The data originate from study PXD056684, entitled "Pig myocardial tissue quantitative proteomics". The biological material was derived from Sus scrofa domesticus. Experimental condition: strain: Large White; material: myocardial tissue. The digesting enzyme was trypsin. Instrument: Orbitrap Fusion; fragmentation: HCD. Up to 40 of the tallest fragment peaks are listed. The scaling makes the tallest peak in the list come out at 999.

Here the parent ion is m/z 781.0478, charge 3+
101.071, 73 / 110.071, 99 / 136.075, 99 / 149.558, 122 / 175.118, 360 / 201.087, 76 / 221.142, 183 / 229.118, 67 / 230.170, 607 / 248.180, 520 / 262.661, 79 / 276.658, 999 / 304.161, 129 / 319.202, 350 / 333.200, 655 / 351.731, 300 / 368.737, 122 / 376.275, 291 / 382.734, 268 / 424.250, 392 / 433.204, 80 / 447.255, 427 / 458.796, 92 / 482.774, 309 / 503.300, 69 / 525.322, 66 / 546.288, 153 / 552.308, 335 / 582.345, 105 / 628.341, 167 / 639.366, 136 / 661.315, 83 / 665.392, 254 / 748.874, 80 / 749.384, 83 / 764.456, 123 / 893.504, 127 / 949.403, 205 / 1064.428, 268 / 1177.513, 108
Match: [+229.1629]-GHQLVEAAEIDC[+57.0215]QDIEER [confident]
PTMs: a TMT 6/10/11-plex tag on the N-terminus and carbamidomethylation on C12; Elemental formula: C94[13C]4H158N27[15N]O36S; Matched intensity: 68%; Backbone bonds with an ion: 14 of 17; Precursor neutral mass: 2340.122 Da
Annotated peaks:
276.658  b3²⁺
333.200  b4²⁺
230.170  intact tag
447.255  b6²⁺
424.250  b2
175.118  y1
552.308  b3
482.774  b7²⁺
382.734  b5²⁺
1064.428  y8
665.392  b4
949.403  y7
546.288  y4
304.161  y2
893.504  b6
764.456  b5
1177.513  y9
110.071  imm H
661.315  y5
433.204  y3
201.087  EA internal
101.071  imm Q
229.118  VE internal